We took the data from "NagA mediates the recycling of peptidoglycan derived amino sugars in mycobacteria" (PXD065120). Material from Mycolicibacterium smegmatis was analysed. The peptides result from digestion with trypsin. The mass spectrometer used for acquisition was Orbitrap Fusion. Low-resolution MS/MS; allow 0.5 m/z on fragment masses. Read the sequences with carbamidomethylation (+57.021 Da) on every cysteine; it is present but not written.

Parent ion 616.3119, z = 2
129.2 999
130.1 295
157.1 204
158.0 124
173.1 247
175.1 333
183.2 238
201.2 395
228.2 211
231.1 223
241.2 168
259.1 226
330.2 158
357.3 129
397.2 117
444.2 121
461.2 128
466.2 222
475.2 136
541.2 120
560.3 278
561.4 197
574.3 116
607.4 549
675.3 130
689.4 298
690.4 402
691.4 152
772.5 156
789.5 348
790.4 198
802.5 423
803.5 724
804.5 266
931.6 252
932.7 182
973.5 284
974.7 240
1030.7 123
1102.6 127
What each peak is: y4 (475.2); y5 +V (574.3); y6 +T (675.3); y7 +N (789.5); y9 +AI (973.5); y10 +E (1102.6); b2 +EE (259.1); b3 +A (330.2); y1-H2O (129.2); y2-NH3 (201.2); b2-H2O (241.2); a2 (231.1); parent-H2O 2+ (607.4); y7 isotope (790.4)
Putative peptide: EEAINTVEQAK
Certainty: high, 99%
Molecular formula: C51H86N14O21; Explained intensity: 40%; Backbone bonds with an ion: 7 of 10; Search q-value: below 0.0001; Protein match: IF2 family translation initiation factor (MSMEI_1908, I7FA18); Protein positions: 170-180; Organism: Mycolicibacterium smegmatis